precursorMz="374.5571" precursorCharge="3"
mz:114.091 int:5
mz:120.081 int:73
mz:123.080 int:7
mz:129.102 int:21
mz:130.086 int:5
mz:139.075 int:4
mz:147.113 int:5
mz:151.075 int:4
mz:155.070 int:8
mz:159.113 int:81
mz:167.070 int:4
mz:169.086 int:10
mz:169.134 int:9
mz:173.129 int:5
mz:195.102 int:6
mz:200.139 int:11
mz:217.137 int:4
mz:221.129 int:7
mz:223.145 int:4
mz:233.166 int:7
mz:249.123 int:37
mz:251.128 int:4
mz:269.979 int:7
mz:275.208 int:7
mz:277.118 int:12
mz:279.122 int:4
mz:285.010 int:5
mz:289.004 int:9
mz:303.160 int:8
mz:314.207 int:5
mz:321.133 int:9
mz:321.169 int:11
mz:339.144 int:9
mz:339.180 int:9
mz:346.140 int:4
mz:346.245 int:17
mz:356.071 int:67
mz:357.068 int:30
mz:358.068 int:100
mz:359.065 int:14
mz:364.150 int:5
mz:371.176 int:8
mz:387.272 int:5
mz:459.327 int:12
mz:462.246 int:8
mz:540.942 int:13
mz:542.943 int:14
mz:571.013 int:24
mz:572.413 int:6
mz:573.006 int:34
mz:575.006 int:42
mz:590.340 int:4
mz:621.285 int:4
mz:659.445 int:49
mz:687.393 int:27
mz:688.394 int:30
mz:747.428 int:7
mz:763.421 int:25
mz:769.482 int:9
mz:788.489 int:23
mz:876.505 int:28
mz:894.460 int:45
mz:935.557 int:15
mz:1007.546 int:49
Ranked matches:
1) SVFESLIAKK (0.99)
Chemical formula: C52H88N12O15
Calculated monoisotopic mass: 1120.6492 Da
Explained intensity: 29%
Bond coverage: 8 of 9
Residues whose order the peaks leave open: S1-V2
Ion assignments:
mz:114.091 int:5 ?
mz:120.081 int:73 imm. F
mz:123.080 int:7 ?
mz:129.102 int:21 y1-H2O
mz:130.086 int:5 y1-NH3
mz:139.075 int:4 ?
mz:147.113 int:5 y1
mz:151.075 int:4 ?
mz:155.070 int:8 ?
mz:159.113 int:81 a2
mz:167.070 int:4 ?
mz:169.086 int:10 ?
mz:169.134 int:9 ?
mz:173.129 int:5 ?
mz:195.102 int:6 ?
mz:200.139 int:11 ?
mz:217.137 int:4 ?
mz:221.129 int:7 ?
mz:223.145 int:4 ?
mz:233.166 int:7 ?
mz:249.123 int:37 ?
mz:251.128 int:4 ?
mz:269.979 int:7 ?
mz:275.208 int:7 y2
mz:277.118 int:12 ?
mz:279.122 int:4 ?
mz:285.010 int:5 ?
mz:289.004 int:9 ?
mz:303.160 int:8 ?
mz:314.207 int:5 internal SLI
mz:321.133 int:9 ?
mz:321.169 int:11 ?
mz:339.144 int:9 ?
mz:339.180 int:9 ?
mz:346.140 int:4 internal FES-H2O
mz:346.245 int:17 y3
mz:356.071 int:67 ?
mz:357.068 int:30 ?
mz:358.068 int:100 ?
mz:359.065 int:14 ?
mz:364.150 int:5 internal FES
mz:371.176 int:8 ?
mz:387.272 int:5 ?
mz:459.327 int:12 y4
mz:462.246 int:8 ?
mz:540.942 int:13 ?
mz:542.943 int:14 ?
mz:571.013 int:24 ?
mz:572.413 int:6 y5
mz:573.006 int:34 ?
mz:575.006 int:42 ?
mz:590.340 int:4 ?
mz:621.285 int:4 ?
mz:659.445 int:49 y6
mz:687.393 int:27 ?
mz:688.394 int:30 ?
mz:747.428 int:7 ?
mz:763.421 int:25 ?
mz:769.482 int:9 ?
mz:788.489 int:23 y7
mz:876.505 int:28 ?
mz:894.460 int:45 ?
mz:935.557 int:15 y8
mz:1007.546 int:49 ?

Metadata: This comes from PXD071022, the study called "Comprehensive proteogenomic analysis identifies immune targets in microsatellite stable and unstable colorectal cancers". organism=Homo sapiens. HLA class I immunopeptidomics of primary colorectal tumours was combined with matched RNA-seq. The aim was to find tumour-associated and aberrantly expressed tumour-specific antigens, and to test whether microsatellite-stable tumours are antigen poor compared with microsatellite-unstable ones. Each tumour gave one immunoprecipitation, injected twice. The sample: material: primary tumor tissue (colon); clinical group: gastrointestinal stromal tumor; extract: HLA class I peptides (W6/32 immunoprecipitation). These peptides were analyzed without prior protease digestion. What were the spectra measured on? Orbitrap Ascend.